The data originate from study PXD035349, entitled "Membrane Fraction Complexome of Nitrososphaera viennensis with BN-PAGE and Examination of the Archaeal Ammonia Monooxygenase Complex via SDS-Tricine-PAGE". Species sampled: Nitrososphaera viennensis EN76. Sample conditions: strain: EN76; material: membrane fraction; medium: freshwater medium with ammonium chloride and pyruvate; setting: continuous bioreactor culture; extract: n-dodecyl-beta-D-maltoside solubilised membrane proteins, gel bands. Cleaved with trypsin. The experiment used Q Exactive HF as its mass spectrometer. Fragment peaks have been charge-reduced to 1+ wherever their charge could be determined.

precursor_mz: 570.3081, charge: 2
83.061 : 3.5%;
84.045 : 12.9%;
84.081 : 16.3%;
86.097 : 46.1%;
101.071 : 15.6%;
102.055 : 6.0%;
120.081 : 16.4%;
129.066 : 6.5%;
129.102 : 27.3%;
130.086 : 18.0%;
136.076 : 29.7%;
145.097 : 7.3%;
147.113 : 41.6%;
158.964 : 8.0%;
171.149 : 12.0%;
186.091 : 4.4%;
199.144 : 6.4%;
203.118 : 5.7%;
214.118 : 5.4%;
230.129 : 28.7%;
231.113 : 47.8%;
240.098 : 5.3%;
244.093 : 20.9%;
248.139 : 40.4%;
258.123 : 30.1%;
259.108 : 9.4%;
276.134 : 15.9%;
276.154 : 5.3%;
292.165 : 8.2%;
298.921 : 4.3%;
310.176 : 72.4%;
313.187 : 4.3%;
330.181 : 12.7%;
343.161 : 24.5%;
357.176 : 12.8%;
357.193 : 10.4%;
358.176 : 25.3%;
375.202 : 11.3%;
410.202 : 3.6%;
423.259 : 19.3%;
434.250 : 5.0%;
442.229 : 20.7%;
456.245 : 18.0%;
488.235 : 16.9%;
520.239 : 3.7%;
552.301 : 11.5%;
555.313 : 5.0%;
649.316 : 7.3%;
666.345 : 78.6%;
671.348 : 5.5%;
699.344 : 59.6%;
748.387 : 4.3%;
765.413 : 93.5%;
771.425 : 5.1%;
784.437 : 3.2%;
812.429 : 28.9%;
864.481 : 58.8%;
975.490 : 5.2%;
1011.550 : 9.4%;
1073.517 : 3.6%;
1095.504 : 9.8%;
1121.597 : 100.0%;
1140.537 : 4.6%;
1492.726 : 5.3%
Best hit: QFVVNEIYK
Confidence: confident
Calculated mass: 1138.6023 Da
Protein match: Peptide/opine/nickel ABC uptake transporter, substrate-binding protein (NVIE_016160, A0A060HK31)
Precursor neutral mass: 1138.602 Da
Explained peaks:
mz,ion
84.045,Imm-E-H2O
84.081,Imm-K-NH3
86.097,Imm-L/I
101.071,a_1
102.055,Imm-E
120.081,Imm-F
129.102,y_1-H2O
130.086,y_1-NH3
136.076,Imm-Y
147.113,y_1
171.149,internal-VV-CO
199.144,internal-VV
214.118,internal-VN
244.093,internal-NE
248.139,a_2
258.123,b_2-H2O
259.108,b_2-NH3
276.134,b_2
292.165,y_2-H2O
310.176,y_2
313.187,internal-VVN
343.161,internal-VNE
357.176,internal-NEI
357.193,b_3-H2O
358.176,b_3-NH3
375.202,b_3
423.259,y_3
442.229,internal-VVNE
456.245,internal-VNEI
520.239,internal-NEIY
552.301,y_4
649.316,y_5-NH3
666.345,y_5
699.344,b_6-H2O
748.387,y_6-NH3
765.413,y_6
812.429,b_7-H2O
864.481,y_7
975.490,b_8-H2O
1011.550,y_8